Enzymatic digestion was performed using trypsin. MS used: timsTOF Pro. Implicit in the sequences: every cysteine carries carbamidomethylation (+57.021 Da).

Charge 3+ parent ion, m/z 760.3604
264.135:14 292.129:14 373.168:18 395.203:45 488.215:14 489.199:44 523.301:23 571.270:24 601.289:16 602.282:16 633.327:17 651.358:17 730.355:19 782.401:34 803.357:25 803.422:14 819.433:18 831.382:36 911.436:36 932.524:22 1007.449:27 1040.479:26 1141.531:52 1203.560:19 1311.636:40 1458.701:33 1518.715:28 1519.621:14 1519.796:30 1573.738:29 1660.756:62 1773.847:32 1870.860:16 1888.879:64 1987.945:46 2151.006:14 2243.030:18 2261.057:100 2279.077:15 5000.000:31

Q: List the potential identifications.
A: QYVDLSDFGITEEMQKPAAH
Est. probability: 99%

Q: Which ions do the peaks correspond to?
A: 264.135 (a2+); 292.129 (b2+); 395.203 (y4+); 488.215 (b4-H2O+); 489.199 (b4-NH3+); 523.301 (y5+); 571.270 (y10++); 602.282 (b5-NH3+); 651.358 (y6+); 782.401 (y7+); 803.357 (b7-H2O+); 911.436 (y8+); 1007.449 (b9-H2O+); 1040.479 (y9+); 1141.531 (y10+); 1311.636 (y12+); 1458.701 (y13+); 1573.738 (y14+); 1660.756 (y15+); 1773.847 (y16+); 1870.860 (y17-H2O+); 1888.879 (y17+); 1987.945 (y18+); 2151.006 (y19+); 2279.077 (p+)